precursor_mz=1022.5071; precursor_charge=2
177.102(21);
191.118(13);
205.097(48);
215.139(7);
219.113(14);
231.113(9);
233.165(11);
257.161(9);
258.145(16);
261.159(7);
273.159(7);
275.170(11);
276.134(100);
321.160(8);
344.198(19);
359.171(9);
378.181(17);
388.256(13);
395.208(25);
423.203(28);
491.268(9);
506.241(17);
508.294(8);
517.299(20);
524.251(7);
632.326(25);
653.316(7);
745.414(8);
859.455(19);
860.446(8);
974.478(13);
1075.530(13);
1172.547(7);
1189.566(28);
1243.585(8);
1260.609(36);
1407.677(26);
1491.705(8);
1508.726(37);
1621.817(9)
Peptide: GFAFITFANTDNIDEIQK (99%)
Modifications: none | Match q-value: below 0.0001 | Protein: RRM domain-containing protein (DPMN_128758, A0A9D4H026) | Location: 63-80 | Order taken from the database: G1-F2, Q17-K18
Identified fragments: 276.134 is b3+, 205.097 is b2+, 1508.726 is y13+, 1260.609 is y11+, 423.203 is b4+, 1189.566 is y10+, 1407.677 is y12+, 395.208 is a4+, 632.326 is y5+, 177.102 is a2+, 517.299 is y4+, 859.455 is y7+, 258.145 is y2-NH3+, 219.113 is internal FA, 1075.530 is y9+, 388.256 is y3+, 191.118 is internal FA-CO, 974.478 is y8+, 275.170 is y2+, 233.165 is internal FI-CO, 1621.817 is y14+, 257.161 is y2-H2O+, 1491.705 is y13-NH3+, 1243.585 is y11-NH3+, 745.414 is y6+, 1172.547 is y10-NH3+, 261.159 is internal FI, 215.139 is internal IT

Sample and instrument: The analysed material came from Dreissena polymorpha. Proteins were digested with trypsin. The mass spectrometer was Q Exactive.